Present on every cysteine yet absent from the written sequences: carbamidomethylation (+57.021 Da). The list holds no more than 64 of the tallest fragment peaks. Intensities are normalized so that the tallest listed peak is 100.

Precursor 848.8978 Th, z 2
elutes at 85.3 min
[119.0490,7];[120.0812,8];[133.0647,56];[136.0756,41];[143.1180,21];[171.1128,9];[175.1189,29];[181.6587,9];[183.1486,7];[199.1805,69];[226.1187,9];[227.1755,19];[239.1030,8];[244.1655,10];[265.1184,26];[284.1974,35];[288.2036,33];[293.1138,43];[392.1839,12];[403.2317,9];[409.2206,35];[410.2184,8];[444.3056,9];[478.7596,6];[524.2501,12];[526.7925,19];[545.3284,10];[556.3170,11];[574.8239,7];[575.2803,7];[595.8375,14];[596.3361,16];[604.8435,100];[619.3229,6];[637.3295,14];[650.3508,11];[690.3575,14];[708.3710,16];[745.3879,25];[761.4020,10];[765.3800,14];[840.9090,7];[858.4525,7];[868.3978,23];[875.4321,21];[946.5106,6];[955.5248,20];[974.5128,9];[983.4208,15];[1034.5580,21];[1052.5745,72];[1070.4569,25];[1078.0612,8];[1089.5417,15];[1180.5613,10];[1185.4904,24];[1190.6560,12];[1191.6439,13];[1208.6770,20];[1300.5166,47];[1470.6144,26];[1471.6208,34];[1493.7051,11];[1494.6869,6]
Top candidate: IIGIDDSDCALDYAR 0.99
Molecular formula: C71H113N19O27S | Calculated mass: 1695.7774 Da | Mass error: +2.1 ppm | Intensity explained: 39% | Protein: Release factor glutamine methyltransferase (prmC, P9WHV3) | Taxon: Mycobacterium tuberculosis
Peak labels:
  199.1805 a(2)
  1300.5166 y(11)
  136.0756 immonium Y
  409.2206 y(3)
  284.1974 b(3)
  1471.6208 y(13) 13C
  175.1189 y(1)
  1470.6144 y(13)
  1070.4569 y(9)
  1185.4904 y(10)
  868.3978 y(7)
  227.1755 b(2)
  708.3710 y(6)
  983.4208 y(8)
  690.3575 y(6)-H2O
  637.3295 y(5)
  524.2501 y(4)
  392.1839 int(LDY)
  619.3229 y(5)-H2O

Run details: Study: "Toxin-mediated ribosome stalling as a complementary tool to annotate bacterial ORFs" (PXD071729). The sample material stems from Mycobacterium tuberculosis H37Rv. The protease used was trypsin. Mass spectrometer used: Orbitrap Eclipse.